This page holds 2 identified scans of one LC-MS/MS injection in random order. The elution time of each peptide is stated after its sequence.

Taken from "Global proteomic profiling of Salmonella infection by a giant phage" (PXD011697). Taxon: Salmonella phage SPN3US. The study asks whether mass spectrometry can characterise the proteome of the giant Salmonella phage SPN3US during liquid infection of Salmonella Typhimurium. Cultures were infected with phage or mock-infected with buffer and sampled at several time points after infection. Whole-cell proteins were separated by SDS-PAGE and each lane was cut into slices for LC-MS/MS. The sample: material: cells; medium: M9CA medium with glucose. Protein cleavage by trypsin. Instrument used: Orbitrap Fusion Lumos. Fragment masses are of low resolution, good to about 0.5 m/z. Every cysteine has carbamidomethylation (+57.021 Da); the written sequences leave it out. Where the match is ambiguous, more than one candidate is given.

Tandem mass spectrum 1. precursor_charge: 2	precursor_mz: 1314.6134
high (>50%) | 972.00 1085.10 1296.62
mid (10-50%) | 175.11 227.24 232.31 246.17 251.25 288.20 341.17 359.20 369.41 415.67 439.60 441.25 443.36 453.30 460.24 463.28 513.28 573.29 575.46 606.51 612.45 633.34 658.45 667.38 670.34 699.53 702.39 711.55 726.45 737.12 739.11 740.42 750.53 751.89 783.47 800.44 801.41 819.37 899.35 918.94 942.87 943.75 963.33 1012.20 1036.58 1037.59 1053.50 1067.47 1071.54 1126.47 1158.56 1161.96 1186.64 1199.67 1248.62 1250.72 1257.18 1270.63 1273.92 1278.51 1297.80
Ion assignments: 175.11 = y1, 246.17 = y2, 288.20 = b2, 341.17 = b3-H2O, 359.20 = b3, 460.24 = b4, 699.53 = y6, 751.89 = y13^2, 783.47 = b7, 800.44 = y7, 801.41 = y7+i, 972.00 = y17^2, 1036.58 = y9, 1037.59 = y9+i, 1085.10 = y19^2, 1126.47 = b10, 1199.67 = y10, 1296.62 = b12-H2O, 1297.80 = b12-H2O+i
Match: WTATPEPVEDTSDYHVTTSQHAR, 90%
Elution time: 49.4 minutes

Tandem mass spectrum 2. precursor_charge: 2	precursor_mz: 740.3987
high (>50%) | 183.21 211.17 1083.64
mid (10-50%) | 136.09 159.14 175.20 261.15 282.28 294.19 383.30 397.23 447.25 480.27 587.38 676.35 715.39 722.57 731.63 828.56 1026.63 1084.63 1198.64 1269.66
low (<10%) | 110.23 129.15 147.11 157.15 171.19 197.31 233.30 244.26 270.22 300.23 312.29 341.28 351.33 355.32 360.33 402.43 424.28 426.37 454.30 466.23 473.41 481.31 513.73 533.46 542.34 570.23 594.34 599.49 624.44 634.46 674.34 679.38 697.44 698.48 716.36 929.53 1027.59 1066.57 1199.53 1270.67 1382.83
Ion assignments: 157.15 = y1-H2O, 175.20 = y1, 183.21 = a2, 211.17 = b2, 270.22 = y2-H2O, 282.28 = b3, 397.23 = b4, 402.43 = y3, 426.37 = a5, 454.30 = b5, 473.41 = y4, 513.73 = y9^2, 542.34 = y10^2, 587.38 = y5, 624.44 = a7, 634.46 = b7-H2O, 697.44 = y6-H2O, 698.48 = y6-NH3, 715.39 = y6, 716.36 = y6+i, 731.63 = prec-H2O^2, 828.56 = y7, 929.53 = y8, 1026.63 = y9, 1027.59 = y9+i, 1066.57 = y10-NH3, 1083.64 = y10, 1084.63 = y10+i, 1198.64 = y11, 1199.53 = y11+i, 1269.66 = y12, 1270.67 = y12+i, 1382.83 = y13
Match: PLADGPTIQNANLR, 99%
Elution time: 50.2 minutes